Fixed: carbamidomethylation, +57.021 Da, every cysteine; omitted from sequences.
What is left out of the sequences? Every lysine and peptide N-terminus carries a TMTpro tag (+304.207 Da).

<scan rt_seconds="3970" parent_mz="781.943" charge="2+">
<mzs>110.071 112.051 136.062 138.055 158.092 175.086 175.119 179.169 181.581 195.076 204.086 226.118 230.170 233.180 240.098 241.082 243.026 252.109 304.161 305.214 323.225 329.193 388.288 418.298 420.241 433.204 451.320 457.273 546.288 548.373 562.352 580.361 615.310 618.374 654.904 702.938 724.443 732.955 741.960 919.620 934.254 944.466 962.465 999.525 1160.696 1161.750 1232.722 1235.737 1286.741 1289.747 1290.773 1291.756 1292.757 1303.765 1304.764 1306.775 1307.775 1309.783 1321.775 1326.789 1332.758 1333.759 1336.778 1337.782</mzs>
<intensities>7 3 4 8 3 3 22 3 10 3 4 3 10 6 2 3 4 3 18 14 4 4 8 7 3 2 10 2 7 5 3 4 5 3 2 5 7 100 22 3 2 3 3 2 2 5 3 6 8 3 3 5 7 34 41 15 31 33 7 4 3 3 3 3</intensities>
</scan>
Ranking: {"LKS(ph)IEER": "75%", "LKS(ph)LEER": "25%"}
Annotation under the best match:
m/z 158.092: y1-NH3
m/z 175.119: y1
m/z 304.161: y2
m/z 305.214: intact tag
m/z 418.298: b1
m/z 433.204: y3
m/z 546.288: y4
m/z 615.310: y5-H3PO4
m/z 732.955: p-H3PO4²⁺
m/z 919.620: b3-H3PO4
m/z 1161.750: b5-H3PO4

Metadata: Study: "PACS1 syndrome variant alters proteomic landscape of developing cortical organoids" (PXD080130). Sample species: Homo sapiens. Sample details: material: cortical organoids. Protein cleavage by trypsin. Instrument = Orbitrap Fusion Lumos; fragmentation = HCD.